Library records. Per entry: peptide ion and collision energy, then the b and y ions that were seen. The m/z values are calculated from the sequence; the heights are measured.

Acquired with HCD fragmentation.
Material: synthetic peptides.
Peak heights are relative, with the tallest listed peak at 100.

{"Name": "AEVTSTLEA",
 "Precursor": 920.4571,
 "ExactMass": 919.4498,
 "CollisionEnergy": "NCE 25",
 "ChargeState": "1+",
 "data": [[201.087,30,"b2"],[219.098,16,"y2"],[300.155,41,"b3"],[332.182,19,"y3"],[401.203,90,"b4"],[433.229,17,"y4"],[488.235,29,"b5"],[520.261,25,"y5"],[589.283,60,"b6"],[621.309,41,"y6"],[702.367,100,"b7"],[720.377,14,"y7"],[831.409,75,"b8"]]}

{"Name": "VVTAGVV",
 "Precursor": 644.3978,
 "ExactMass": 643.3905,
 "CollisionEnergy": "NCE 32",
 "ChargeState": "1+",
 "data": [[118.086,3,"y1"],[199.144,51,"b2"],[217.155,11,"y2"],[274.176,8,"y3"],[300.192,39,"b3"],[345.213,6,"y4"],[371.229,8,"b4"],[428.250,100,"b5"],[446.261,8,"y5"],[527.319,19,"b6"]]}

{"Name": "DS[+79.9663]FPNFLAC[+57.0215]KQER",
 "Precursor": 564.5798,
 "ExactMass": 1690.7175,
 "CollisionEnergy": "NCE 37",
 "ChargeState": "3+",
 "data": [[175.119,17,"y1"],[280.661,2,"y4^2"],[283.033,4,"b2"],[304.162,6,"y2"],[360.677,10,"y5^2"],[396.195,10,"y6^2"],[432.220,17,"y3"],[452.737,8,"y7^2"],[526.271,20,"y8^2"],[560.315,20,"y4"],[583.293,31,"y9^2"],[631.819,63,"y10^2"],[720.346,47,"y5"],[791.383,100,"y6"],[904.467,52,"y7"],[1051.535,32,"y8"],[1165.578,21,"y9"]]}

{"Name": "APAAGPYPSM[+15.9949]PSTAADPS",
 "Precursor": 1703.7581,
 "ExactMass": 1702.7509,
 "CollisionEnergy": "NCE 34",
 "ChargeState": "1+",
 "data": [[169.097,17,"b2"],[203.103,21,"y2"],[240.134,36,"b3"],[311.171,17,"b4"],[368.193,29,"b5"],[465.246,16,"b6"],[561.251,3,"y6"],[628.309,100,"b7"],[648.284,2,"y7"],[725.362,14,"b8"],[745.336,62,"y8"],[812.394,29,"b9"],[892.372,5,"y9"],[959.429,38,"b10"],[1076.456,29,"y11"],[1143.514,3,"b12"],[1244.562,3,"b13"],[1315.599,5,"b14"],[1336.573,5,"y13"],[1386.636,2,"b15"],[1393.594,3,"y14"],[1501.663,9,"b16"]]}

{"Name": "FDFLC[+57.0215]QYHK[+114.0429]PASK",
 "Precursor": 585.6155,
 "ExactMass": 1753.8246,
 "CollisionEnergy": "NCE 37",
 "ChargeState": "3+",
 "data": [[147.113,21,"y1"],[234.145,43,"y2"],[263.103,84,"b2"],[305.182,14,"y3"],[391.219,5,"y6^2"],[402.235,100,"y4"],[410.171,7,"b3"],[472.751,4,"y7^2"],[536.780,4,"y8^2"],[616.796,44,"y9^2"],[644.373,46,"y5"],[673.338,27,"y10^2"],[746.872,12,"y11^2"],[781.432,35,"y6"],[804.385,15,"y12^2"],[804.867,7,"b12^2"],[944.495,31,"y7"],[1072.553,9,"y8"],[1232.584,18,"y9"]]}